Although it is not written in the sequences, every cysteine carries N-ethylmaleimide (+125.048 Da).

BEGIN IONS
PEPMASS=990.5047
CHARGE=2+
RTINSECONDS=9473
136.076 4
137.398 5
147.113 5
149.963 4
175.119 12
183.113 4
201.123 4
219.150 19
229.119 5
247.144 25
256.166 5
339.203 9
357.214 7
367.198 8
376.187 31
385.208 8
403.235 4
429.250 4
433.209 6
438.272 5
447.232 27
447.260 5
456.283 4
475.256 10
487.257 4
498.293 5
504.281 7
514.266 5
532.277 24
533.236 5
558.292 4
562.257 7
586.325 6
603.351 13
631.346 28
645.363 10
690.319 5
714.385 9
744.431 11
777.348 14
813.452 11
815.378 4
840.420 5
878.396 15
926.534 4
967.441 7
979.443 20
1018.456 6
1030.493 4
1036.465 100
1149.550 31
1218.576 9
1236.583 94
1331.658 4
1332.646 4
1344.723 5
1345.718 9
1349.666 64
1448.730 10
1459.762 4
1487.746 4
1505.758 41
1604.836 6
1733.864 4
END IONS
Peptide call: FVEVGVISLGTTSQDGSQR
Reliability: 0.99
Elemental formula: C84H138N24O31; Monoisotopic mass: 1978.9960 Da; Error: -0.6 ppm; Protein's organism: Drosophila melanogaster; Observed mass: 1978.995 Da; Order taken from the database: F1-V2, G16-Q18
Ions assigned:
1036.47,y10+
1236.58,y12+
1349.67,y13+
1505.76,y15+
376.19,b3+
1149.55,y11+
631.35,b6+
447.23,y4+
247.14,b2+
532.28,b5+
979.44,y9+
219.15,a2+
878.40,y8+
777.35,y7+
603.35,a6+
175.12,y1+
813.45,b8-H2O+
744.43,b7+
475.26,b4+
1448.73,y14+
1218.58,y12-H2O+
385.21,int VEVG
562.26,y5+
504.28,a5+
357.21,int GVIS
1018.46,y10-H2O+
1604.84,y16+
256.17,int VGV
690.32,y6+
514.27,b5-H2O+
229.12,int VE
447.26,a4+
183.11,int IS-H2O
926.53,b9-H2O+
1487.75,y15-H2O+
1332.65,y13-NH3+
1331.66,y13-H2O+
201.12,int IS
1733.86,y17+

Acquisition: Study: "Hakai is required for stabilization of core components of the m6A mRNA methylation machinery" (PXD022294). The biological source of the sample is Drosophila melanogaster. Recorded for this sample: strain: S2R+; material: cells; genotype: control knockdown (lacZ dsRNA). The peptides come from proteins digested with trypsin. For these measurements the instrument was Q Exactive Plus and fragmentation was done by HCD.